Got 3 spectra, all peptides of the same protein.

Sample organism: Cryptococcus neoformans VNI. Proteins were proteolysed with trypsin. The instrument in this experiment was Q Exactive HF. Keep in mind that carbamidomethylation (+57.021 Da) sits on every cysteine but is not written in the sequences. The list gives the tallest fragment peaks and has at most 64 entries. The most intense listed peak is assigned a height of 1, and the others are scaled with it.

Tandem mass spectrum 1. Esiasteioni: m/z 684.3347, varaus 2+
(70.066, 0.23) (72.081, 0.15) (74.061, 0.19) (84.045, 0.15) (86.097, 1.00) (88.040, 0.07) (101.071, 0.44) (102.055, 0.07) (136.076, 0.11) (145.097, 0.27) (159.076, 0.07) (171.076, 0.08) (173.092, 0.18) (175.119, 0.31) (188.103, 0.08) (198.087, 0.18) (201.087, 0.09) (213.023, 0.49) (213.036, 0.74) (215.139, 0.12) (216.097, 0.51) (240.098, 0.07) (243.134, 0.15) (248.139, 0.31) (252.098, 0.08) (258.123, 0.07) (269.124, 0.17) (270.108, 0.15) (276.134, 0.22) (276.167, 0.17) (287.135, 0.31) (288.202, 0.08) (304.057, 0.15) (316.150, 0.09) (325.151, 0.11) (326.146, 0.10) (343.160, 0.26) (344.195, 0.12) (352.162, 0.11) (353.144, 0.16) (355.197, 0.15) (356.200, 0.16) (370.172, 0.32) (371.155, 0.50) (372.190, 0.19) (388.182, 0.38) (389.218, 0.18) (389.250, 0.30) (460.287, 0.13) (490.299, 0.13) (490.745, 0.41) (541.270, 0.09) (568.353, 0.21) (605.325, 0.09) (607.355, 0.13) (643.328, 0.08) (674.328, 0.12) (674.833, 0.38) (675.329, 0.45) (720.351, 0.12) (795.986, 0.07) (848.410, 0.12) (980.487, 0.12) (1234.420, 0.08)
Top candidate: QSATPEM(ox)FATLR
Match confidence: 99%
Peak identities: 70.066 = imm(P) | 74.061 = imm(T) | 84.045 = imm(E-H2O) | 86.097 = imm(L/I) | 101.071 = a1+ | 102.055 = imm(E) | 145.097 = int. AT-CO | 159.076 = int. SA | 173.092 = int. AT | 175.119 = y1+ | 188.103 = a2+ | 198.087 = b2-H2O+ | 215.139 = int. TL | 216.097 = b2+ | 269.124 = b3-H2O+ | 270.108 = b3-NH3+ | 287.135 = b3+ | 288.202 = y2+ | 370.172 = b4-H2O+ | 371.155 = b4-NH3+ | 388.182 = b4+ | 389.250 = y3+ | 460.287 = y4+ | 490.745 = y8++ | 541.270 = y9++ | 607.355 = y5+ | 675.329 = p-H2O++ | 980.487 = y8+

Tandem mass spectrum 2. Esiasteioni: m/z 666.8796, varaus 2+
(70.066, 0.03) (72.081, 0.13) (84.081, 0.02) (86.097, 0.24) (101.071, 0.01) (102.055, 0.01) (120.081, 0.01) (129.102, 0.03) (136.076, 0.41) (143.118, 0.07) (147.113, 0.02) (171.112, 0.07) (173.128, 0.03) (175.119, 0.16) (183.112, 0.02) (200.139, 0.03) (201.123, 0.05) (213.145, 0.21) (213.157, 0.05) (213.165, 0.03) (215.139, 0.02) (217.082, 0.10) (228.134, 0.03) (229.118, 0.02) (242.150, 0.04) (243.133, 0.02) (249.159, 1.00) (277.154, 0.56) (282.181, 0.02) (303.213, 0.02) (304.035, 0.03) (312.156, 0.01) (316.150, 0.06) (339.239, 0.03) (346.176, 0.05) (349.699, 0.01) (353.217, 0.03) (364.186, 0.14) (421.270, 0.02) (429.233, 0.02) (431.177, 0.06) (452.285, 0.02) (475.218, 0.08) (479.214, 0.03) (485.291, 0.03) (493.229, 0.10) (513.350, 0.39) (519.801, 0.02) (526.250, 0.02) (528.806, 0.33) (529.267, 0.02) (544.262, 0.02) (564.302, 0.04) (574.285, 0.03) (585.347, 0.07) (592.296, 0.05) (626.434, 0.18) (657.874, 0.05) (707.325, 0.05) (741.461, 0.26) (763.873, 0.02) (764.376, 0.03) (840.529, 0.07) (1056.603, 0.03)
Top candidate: YLSEVDIPIKR
Match confidence: 99%
Peak identities: 70.066 = imm(P) | 72.081 = imm(V) | 84.081 = imm(K-NH3) | 86.097 = imm(L/I) | 102.055 = imm(E) | 136.076 = imm(Y) | 173.128 = int. LS-CO | 175.119 = y1+ | 183.112 = int. LS-H2O | 201.123 = int. LS | 217.082 = int. SE | 229.118 = int. EV | 249.159 = a2+ | 277.154 = b2+ | 303.213 = y2+ | 316.150 = int. SEV | 339.239 = int. PIK | 346.176 = b3-H2O+ | 364.186 = b3+ | 429.233 = int. LSEV | 431.177 = int. SEVD | 475.218 = b4-H2O+ | 485.291 = y8++ | 493.229 = b4+ | 513.350 = y4+ | 519.801 = y9-H2O++ | 528.806 = y9++ | 564.302 = a5+ | 574.285 = b5-H2O+ | 585.347 = y10++ | 592.296 = b5+ | 626.434 = y5+ | 657.874 = p-H2O++ | 707.325 = b6+ | 741.461 = y6+ | 840.529 = y7+ | 1056.603 = y9+

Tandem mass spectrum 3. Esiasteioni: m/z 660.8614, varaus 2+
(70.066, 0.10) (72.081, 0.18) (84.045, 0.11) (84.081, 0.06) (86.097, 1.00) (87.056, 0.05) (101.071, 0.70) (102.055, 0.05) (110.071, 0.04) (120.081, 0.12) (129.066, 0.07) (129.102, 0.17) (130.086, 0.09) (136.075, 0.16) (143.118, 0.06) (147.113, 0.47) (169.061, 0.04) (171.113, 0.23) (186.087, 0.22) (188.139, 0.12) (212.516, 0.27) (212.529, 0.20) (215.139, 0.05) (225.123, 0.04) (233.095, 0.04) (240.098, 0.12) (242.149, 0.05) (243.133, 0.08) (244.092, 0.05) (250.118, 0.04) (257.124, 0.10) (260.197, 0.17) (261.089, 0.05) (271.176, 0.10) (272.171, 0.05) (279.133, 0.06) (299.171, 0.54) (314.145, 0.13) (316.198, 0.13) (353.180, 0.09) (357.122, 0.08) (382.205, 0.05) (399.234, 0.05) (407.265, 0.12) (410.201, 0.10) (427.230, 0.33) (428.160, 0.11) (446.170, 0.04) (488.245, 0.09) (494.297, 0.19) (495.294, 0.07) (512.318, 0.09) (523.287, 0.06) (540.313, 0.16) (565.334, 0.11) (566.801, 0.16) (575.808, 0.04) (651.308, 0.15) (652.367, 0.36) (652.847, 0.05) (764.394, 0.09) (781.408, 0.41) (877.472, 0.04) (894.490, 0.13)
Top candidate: LGQQLESASFIK
Match confidence: 99%
Peak identities: 84.045 = imm(E-H2O) | 84.081 = imm(K-NH3) | 86.097 = imm(L/I) | 101.071 = imm(Q) | 102.055 = imm(E) | 120.081 = imm(F) | 129.102 = y1-H2O+ | 130.086 = y1-NH3+ | 143.118 = a2+ | 147.113 = y1+ | 171.113 = b2+ | 186.087 = int. GQ | 215.139 = int. LE-CO | 225.123 = int. LE-H2O | 242.149 = int. QL | 243.133 = int. LE | 257.124 = int. QQ | 260.197 = y2+ | 271.176 = a3+ | 299.171 = b3+ | 314.145 = int. GQQ | 382.205 = y7-H2O++ | 399.234 = a4+ | 407.265 = y3+ | 410.201 = b4-NH3+ | 427.230 = b4+ | 494.297 = y4+ | 512.318 = a5+ | 523.287 = b5-NH3+ | 540.313 = b5+ | 565.334 = y5+ | 566.801 = y10-H2O++ | 575.808 = y10++ | 652.367 = y6+ | 781.408 = y7+ | 877.472 = y8-NH3+ | 894.490 = y8+
Probable second peptide in the scan: EMNALLYSEPR (2+, m/z 661.82): 261.089 = b2+ | 272.171 = y2+ | 446.170 = b4+ | 488.245 = y4+ | 651.308 = y5+ | 764.394 = y6+

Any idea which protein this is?
Phosphomannomutase (CNAG_05351, J9VWB9).

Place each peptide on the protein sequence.
QSATPEMFATLR (42-53), LGQQLESASFIK (99-110), YLSEVDIPIKR (127-137).

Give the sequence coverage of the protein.
Of the 271 residues in the protein, the peptides cover 35, or 13%.